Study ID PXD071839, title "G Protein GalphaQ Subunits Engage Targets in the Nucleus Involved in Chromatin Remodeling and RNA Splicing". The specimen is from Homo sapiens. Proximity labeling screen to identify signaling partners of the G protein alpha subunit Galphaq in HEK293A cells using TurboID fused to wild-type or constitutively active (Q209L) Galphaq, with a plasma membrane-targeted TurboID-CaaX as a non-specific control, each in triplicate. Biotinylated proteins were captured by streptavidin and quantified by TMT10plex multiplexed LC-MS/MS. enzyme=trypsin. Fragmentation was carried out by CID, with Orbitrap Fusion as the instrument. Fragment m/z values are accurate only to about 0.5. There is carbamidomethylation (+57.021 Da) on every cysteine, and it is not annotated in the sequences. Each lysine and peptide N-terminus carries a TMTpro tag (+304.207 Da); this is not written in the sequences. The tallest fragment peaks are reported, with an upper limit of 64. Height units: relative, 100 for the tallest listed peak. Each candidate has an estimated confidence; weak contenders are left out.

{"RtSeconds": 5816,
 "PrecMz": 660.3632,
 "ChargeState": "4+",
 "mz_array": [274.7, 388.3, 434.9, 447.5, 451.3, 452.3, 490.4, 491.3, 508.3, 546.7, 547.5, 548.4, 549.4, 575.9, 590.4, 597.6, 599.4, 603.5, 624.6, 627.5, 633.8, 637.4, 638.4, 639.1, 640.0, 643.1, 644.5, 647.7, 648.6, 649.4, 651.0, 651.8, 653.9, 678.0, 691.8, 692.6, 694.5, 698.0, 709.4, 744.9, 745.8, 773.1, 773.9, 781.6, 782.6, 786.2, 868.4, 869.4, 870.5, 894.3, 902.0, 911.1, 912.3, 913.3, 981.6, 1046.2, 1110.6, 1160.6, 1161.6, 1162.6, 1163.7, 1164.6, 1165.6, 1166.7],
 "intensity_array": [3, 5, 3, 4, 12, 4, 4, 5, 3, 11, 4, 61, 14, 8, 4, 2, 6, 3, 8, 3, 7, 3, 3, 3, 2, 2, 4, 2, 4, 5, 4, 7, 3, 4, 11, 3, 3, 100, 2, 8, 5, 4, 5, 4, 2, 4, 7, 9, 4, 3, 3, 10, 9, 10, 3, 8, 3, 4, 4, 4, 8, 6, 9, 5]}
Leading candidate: AATCEGSESSGFGKLPK, high, 99%
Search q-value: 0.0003 | Taxon: Homo sapiens | Precursor neutral mass: 2637.424 Da
Peak identities:
y14^3 698.0
y2 or b3 548.4
y1 451.3
b8-18^2 546.7
b12^2 744.9
y1 isotope 452.3
b6 894.3
b8 1110.6